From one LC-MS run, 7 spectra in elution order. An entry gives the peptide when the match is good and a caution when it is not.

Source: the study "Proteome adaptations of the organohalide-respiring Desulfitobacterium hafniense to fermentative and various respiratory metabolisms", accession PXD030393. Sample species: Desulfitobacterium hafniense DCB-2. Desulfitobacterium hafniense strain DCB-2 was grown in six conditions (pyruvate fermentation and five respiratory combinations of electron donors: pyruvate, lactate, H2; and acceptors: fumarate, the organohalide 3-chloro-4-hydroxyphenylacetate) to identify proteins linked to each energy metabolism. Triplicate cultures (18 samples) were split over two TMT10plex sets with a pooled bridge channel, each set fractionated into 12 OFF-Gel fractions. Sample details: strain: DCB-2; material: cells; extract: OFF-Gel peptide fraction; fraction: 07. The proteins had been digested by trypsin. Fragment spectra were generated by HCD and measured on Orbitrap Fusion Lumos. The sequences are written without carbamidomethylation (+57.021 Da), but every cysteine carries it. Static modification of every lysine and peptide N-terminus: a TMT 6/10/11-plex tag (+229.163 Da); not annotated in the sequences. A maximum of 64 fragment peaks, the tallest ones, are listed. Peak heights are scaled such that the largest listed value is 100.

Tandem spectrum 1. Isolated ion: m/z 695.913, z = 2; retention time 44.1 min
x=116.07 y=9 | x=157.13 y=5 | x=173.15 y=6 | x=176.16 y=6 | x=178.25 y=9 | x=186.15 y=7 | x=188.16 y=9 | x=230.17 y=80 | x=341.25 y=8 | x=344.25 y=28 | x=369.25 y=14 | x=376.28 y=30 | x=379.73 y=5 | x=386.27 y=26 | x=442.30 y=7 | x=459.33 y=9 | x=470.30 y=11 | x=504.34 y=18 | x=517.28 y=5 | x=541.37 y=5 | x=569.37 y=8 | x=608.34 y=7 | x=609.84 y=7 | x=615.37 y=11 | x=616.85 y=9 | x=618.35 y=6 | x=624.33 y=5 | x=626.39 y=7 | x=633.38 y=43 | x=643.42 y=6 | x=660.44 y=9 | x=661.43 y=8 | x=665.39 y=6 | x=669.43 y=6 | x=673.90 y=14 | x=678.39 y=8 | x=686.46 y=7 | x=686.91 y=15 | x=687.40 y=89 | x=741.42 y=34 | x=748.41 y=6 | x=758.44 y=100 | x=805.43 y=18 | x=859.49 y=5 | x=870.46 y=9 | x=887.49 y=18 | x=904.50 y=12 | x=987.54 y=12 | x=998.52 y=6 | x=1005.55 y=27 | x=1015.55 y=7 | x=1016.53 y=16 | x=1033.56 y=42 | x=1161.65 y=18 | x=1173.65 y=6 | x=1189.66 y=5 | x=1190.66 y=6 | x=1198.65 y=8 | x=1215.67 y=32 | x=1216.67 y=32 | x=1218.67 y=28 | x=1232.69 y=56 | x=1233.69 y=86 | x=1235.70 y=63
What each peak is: 376.28 -> y1 +K, 504.34 -> y2 +Q, 633.38 -> y3 +E, 748.41 -> y4 +D, 805.43 -> y5 +G, 904.50 -> y6 +V, 1005.55 -> y7 +T, 386.27 -> b1 +R, 643.42 -> b4 +TVG, 758.44 -> b5 +D, 379.73 -> b5 2+, 887.49 -> b6 +E, 1015.55 -> b7 +Q, 615.37 -> y3-H2O, 987.54 -> y7-H2O, 470.30 -> b2-NH3, 569.37 -> b3-NH3, 626.39 -> b4-NH3, 741.42 -> b5-NH3, 870.46 -> b6-NH3, 998.52 -> b7-NH3, 459.33 -> a2, 859.49 -> a6, 686.91 -> precursor-H2O 2+, 687.40 -> precursor-NH3 2+, 230.17 -> tag ion
Assignment: RTVGDEQK
How sure: high, 99%
Elemental formula: C53[13C]8H105N15[15N]2O19
Species: Desulfitobacterium hafniense
Observed mass: 1389.811 Da
Stretches of unproven order: none

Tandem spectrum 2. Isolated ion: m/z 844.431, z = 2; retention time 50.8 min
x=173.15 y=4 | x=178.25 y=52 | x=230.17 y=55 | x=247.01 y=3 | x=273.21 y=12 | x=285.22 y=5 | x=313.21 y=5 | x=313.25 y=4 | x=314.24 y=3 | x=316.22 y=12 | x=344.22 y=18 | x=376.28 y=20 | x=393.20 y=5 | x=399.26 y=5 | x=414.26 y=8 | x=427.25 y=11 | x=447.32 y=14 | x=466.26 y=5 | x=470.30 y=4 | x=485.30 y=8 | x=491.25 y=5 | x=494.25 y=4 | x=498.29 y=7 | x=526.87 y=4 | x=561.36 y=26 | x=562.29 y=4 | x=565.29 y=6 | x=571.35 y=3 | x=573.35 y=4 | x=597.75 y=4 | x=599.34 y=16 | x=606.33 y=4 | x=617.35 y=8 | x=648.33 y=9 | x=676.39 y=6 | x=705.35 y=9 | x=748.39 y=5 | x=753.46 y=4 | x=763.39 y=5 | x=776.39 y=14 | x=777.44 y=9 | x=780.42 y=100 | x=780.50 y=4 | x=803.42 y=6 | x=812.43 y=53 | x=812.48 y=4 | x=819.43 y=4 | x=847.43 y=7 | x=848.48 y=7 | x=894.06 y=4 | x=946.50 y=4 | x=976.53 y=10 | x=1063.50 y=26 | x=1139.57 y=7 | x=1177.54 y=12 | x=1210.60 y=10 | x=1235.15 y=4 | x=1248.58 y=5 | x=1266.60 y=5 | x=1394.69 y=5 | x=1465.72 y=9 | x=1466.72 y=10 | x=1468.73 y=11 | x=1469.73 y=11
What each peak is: 376.28 -> y1 +K, 447.32 -> y2 +A, 561.36 -> y3 +N, 676.39 -> y4 +D, 777.44 -> y5 +T, 848.48 -> y6 +A, 976.53 -> y8 +GA, 562.29 -> y9 2+ +M[Oxidation], 648.33 -> y11 2+ +TA, 393.20 -> b1 +M[Dioxidation], 494.25 -> b2 +T, 565.29 -> b3 +A, 705.35 -> b5-CH4SO, 776.39 -> b6-CH4SO, 847.43 -> b7-CH4SO, 1063.50 -> b9-CH4SO, 1177.54 -> b10-CH4SO, 1248.58 -> b11-CH4SO, 466.26 -> a2, 812.43 -> precursor-CH4SO 2+, 230.17 -> tag ion
Assignment: M[Dioxidation]TAM[Oxidation]GAATDNAK
How sure: fairly high, 90%
Elemental formula: C62[13C]8H120N16[15N]2O25S2
Species: Desulfitobacterium hafniense
Observed mass: 1686.847 Da
Stretches of unproven order: G5-A6

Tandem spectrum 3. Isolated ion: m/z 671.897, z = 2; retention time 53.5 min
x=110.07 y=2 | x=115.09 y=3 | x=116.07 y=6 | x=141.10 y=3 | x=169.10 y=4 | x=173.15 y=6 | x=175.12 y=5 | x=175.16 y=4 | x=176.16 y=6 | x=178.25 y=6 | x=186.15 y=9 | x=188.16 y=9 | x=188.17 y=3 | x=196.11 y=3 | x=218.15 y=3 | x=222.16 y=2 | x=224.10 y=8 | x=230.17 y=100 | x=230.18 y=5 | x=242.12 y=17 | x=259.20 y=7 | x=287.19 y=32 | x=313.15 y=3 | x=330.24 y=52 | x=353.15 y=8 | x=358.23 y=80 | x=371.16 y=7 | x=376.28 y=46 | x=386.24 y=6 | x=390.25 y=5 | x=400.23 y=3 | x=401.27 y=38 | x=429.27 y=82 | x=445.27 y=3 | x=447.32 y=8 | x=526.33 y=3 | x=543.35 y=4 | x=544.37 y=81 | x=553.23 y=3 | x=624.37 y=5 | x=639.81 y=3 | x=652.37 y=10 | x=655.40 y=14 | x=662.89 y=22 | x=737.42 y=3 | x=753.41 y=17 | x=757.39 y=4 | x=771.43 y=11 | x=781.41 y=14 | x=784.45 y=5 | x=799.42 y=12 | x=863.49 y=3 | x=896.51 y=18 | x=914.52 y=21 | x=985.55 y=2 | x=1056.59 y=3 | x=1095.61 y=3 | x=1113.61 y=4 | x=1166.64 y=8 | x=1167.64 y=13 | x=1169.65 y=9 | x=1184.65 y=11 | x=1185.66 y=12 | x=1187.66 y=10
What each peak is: 376.28 -> y1 +K, 447.32 -> y2 +A, 544.37 -> y3 +P, 914.52 -> y6 +P[Oxidation]QE, 985.55 -> y7 +A, 1056.59 -> y8 +A, 287.19 -> b1 +G, 358.23 -> b2 +A, 429.27 -> b3 +A, 799.42 -> b6 +P[Oxidation]QE, 655.40 -> y4-H2O, 784.45 -> y5-NH3, 896.51 -> y6-H2O, 652.37 -> b5-H2O, 781.41 -> b6-H2O, 259.20 -> a1, 330.24 -> a2, 401.27 -> a3, 771.43 -> a6, 662.89 -> precursor-H2O 2+, 141.10 -> internal-PA-CO, 169.10 -> internal-PA, 242.12 -> internal-P[Oxidation]Q, 313.15 -> internal-AP[Oxidation]Q, 353.15 -> internal-P[Oxidation]QE-H2O, 371.16 -> internal-P[Oxidation]QE, 230.17 -> tag ion
Assignment: GAAP[Oxidation]QEPAK
How sure: medium, 75%
Observed mass: 1341.779 Da

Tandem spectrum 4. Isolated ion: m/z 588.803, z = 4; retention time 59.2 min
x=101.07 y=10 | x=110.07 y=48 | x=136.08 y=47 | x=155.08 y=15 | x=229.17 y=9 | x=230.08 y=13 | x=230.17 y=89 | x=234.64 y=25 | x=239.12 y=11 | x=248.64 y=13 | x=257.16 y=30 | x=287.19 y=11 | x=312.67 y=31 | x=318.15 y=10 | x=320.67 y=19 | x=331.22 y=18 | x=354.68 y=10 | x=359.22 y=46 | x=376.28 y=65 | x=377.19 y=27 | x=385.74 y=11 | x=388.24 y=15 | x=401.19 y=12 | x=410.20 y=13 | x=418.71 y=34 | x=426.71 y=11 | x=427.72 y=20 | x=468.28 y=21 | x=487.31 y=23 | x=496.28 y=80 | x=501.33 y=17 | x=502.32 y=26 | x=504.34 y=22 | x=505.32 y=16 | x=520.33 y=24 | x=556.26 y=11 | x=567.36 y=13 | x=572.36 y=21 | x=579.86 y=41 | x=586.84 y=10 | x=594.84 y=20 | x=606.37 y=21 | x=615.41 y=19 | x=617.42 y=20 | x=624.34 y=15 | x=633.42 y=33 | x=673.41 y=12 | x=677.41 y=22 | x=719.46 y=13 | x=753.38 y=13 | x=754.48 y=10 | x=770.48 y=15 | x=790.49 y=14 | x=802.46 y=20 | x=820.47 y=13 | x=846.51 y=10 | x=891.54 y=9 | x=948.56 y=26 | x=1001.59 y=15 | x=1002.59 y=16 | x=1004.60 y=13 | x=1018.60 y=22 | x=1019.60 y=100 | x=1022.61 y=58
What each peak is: 376.28 -> y1 +K, 504.34 -> y2 +Q, 617.42 -> y3 +L, 754.48 -> y4 +H, 1018.60 -> y6 +YT, 594.84 -> y8 2+ +P[Oxidation]G, 359.22 -> b1 +E, 496.28 -> b2 +H, 248.64 -> b2 2+, 624.34 -> b3 +Q, 312.67 -> b3 2+, 753.38 -> b4 +E, 377.19 -> b4 2+, 427.72 -> b5 2+ +T, 487.31 -> y2-NH3, 418.71 -> b5-H2O 2+, 331.22 -> a1, 468.28 -> a2, 101.07 -> imm Q, 110.07 -> imm H, 136.08 -> imm Y, 230.17 -> tag ion
Assignment: EHQETYM[Oxidation]P[Oxidation]GYTHLQK
How sure: low, 60%
Close rivals: EHQETYM[Oxidation]PGYTH[Oxidation]LQK (very low, 10%)
Observed mass: 2351.183 Da

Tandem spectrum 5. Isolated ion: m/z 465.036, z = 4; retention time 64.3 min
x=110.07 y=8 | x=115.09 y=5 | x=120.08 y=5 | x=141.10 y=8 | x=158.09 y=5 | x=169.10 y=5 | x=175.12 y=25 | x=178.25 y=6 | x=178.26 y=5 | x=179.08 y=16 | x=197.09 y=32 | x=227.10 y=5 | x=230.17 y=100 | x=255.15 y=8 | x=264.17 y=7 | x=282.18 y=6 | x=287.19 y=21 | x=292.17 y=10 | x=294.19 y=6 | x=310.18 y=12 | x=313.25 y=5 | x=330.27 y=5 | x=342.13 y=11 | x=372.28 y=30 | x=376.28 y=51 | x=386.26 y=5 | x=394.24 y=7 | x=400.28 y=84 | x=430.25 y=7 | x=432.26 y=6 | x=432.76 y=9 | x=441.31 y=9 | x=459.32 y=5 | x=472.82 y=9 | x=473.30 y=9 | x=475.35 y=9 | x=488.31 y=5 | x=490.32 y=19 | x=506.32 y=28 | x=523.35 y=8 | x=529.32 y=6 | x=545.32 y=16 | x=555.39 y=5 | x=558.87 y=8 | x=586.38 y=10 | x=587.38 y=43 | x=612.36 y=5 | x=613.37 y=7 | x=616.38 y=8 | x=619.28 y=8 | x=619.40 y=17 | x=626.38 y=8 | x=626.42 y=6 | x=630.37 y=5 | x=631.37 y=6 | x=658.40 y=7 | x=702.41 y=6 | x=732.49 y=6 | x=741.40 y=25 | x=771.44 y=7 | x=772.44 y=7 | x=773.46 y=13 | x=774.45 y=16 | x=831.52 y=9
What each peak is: 376.28 -> y1 +K, 490.32 -> y2 +N, 587.38 -> y3 +P, 294.19 -> y3 2+, 472.82 -> y4 2+ +K, 523.35 -> y5 2+ +T, 558.87 -> y6 2+ +A, 616.38 -> y7 2+ +D, 287.19 -> b1 +G, 400.28 -> b2 +I, 626.38 -> b4 +PE, 741.40 -> b5 +D, 473.30 -> y2-NH3, 372.28 -> a2, 342.13 -> internal-PED, 230.17 -> tag ion
Assignment: GIPEDATKPNK
How sure: high, 99%
Elemental formula: C74[13C]12H144N17[15N]3O24
Species: Desulfitobacterium hafniense
Observed mass: 1856.115 Da
Stretches of unproven order: P3-E4

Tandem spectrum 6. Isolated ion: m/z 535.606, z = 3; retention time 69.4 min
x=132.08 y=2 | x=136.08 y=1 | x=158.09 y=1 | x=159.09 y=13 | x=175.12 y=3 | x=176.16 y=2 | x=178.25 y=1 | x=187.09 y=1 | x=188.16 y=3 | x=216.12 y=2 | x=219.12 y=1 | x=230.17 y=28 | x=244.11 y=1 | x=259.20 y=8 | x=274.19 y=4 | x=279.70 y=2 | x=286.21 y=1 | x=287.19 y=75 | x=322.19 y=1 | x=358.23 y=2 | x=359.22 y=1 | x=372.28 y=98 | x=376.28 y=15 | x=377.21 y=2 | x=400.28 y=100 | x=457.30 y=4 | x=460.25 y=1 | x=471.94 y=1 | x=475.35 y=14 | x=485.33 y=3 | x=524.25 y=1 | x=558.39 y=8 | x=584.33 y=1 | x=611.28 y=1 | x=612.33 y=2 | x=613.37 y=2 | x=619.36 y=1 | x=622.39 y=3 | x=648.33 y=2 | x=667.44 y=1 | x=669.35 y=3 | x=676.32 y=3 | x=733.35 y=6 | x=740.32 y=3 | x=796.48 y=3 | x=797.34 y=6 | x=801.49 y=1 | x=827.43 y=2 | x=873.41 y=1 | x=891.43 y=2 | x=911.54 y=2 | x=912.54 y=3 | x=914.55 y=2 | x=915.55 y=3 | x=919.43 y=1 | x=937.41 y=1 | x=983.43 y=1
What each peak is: 376.28 -> y1 +K, 475.35 -> y2 +V, 622.39 -> y3 +M[Oxidation], 524.25 -> b2 +M[Dioxidation]M, 611.28 -> b3 +S, 740.32 -> b4 +E, 797.34 -> b5 +G, 983.43 -> b6 +W, 558.39 -> y3-CH4SO, 801.49 -> y5-CH4SO, 159.09 -> imm W, 230.17 -> tag ion
Assignment: M[Dioxidation]MSEGWM[Oxidation]VK
How sure: very low, 25%
Close rivals: MM[Dioxidation]SEGWM[Oxidation]VK (very low, 15%)
Observed mass: 1603.796 Da

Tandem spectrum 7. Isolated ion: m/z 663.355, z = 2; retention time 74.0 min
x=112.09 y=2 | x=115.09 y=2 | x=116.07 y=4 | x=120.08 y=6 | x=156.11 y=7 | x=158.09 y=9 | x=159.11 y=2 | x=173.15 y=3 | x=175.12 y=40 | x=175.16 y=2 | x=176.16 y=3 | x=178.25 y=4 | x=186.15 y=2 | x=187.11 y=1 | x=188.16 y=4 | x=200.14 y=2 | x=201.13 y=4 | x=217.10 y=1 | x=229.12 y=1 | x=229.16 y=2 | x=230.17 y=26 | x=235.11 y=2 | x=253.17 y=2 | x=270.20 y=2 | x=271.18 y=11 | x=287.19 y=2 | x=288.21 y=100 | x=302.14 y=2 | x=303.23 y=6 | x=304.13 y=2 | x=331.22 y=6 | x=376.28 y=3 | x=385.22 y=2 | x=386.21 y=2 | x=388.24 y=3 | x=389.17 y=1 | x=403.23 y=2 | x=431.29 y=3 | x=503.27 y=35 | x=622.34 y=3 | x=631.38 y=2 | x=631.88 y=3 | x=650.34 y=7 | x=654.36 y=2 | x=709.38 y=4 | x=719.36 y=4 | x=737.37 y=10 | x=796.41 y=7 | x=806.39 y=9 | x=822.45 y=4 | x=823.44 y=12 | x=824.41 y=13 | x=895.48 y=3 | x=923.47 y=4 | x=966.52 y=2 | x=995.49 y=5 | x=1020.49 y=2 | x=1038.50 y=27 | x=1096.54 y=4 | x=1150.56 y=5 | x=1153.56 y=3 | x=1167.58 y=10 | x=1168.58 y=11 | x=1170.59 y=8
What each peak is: 175.12 -> y1 +R, 288.21 -> y2 +I, 403.23 -> y3 +N[Deamidated], 823.44 -> y7, 995.49 -> y9 +GD, 331.22 -> b1 +T, 388.24 -> b2 +G, 503.27 -> b3 +D, 650.34 -> b4 +F, 737.37 -> b5 +S, 824.41 -> b6 +S, 923.47 -> b7 +V, 1038.50 -> b8 +N[Deamidated], 158.09 -> y1-NH3, 270.20 -> y2-H2O, 271.18 -> y2-NH3, 385.22 -> y3-H2O, 386.21 -> y3-NH3, 719.36 -> b5-H2O, 806.39 -> b6-H2O, 1020.49 -> b8-H2O, 303.23 -> a1, 622.34 -> a4, 709.38 -> a5, 796.41 -> a6, 895.48 -> a7, 654.36 -> precursor-H2O 2+, 159.11 -> internal-SV-CO, 187.11 -> internal-SV, 201.13 -> internal-N[Deamidated]I-CO, 217.10 -> internal-FS-H2O, 229.12 -> internal-N[Deamidated]I, 235.11 -> internal-FS, 302.14 -> internal-SVN[Deamidated], 389.17 -> internal-SSVN[Deamidated], 112.09 -> imm R-NH3, 120.08 -> imm F, 230.17 -> tag ion
Assignment: TGDFSSVN[Deamidated]IR
How sure: high, 99%
Elemental formula: C54[13C]4H93N14[15N]O20
Species: Desulfitobacterium hafniense
Observed mass: 1324.695 Da
Stretches of unproven order: none